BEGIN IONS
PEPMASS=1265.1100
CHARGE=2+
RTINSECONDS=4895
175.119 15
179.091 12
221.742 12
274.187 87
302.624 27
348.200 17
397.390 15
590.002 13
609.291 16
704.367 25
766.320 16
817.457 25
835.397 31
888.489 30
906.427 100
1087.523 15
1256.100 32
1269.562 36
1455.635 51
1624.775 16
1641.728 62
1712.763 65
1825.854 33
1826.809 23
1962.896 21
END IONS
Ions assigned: 175.12 -> y_1, 274.19 -> y_2, 609.29 -> y_5, 835.40 -> y_7, 906.43 -> y_8, 1269.56 -> y_11, 1455.64 -> y_12, 1641.73 -> y_13, 1712.76 -> y_14, 1825.85 -> y_15, 1962.90 -> y_16, 704.37 -> b_6, 817.46 -> b_7, 888.49 -> b_8, 1256.10 -> precursor-H2O 2+, 348.20 -> int(PIH)
Match: EVQPIHLAWWTFDAPEGYDVR, near certain
Mods: none; Calculated mass: 2528.2125 Da; Mass error: -2.8 ppm; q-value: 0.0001; Protein: Uncharacterized protein (ASPBRDRAFT_179032, A0A1L9UH85); Position in protein: 65-85; Order taken from the database: E1-I5, T11-D13, P15-E16, G17-D19

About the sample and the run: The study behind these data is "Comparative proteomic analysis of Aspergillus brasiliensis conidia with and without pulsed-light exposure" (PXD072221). Sample organism: Aspergillus brasiliensis CBS 101740. The sample: strain: CBS 101740; material: conidia; treatment: untreated control; dose: 0 J/cm2. The peptides result from digestion with trypsin. The spectra were recorded on Q Exactive HF.